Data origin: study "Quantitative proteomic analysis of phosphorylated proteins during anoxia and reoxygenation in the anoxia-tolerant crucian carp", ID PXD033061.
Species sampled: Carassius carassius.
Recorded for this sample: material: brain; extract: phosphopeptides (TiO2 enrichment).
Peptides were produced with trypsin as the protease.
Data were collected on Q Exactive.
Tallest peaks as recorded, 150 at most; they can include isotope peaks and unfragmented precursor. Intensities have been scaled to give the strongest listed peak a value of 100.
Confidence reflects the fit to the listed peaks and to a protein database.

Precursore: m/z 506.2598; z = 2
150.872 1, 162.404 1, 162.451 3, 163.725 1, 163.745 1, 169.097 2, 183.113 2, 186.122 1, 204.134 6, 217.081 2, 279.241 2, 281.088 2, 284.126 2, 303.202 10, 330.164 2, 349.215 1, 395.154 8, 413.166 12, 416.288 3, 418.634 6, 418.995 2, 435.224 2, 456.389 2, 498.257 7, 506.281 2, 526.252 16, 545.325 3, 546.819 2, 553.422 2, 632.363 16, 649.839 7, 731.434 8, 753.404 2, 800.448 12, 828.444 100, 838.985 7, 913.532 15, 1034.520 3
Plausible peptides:
* LS(ph)VSEIVGK: firm, 99%
Modifications: phosphorylation on S2
Calculated mass: 1010.5049 Da
Precursor mass error: +0.1 ppm
Share of listed intensity explained: 26%
Bonds covered: 6 of 8
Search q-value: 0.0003
From protein: WD repeat-containing protein 7 isoform X1 (wdr7, A0A6P6J2X8)
Stretches of unproven order: L1-S2, G8-K9
Identified fragments:
b2-H3PO4	183.11
y2-H2O	186.12
y2	204.13
b2	281.09
y3	303.20
int. SEI	330.16
y4	416.29
b5-H3PO4	498.26
y5	545.33
y6	632.36
y7	731.43
y8-H3PO4	800.45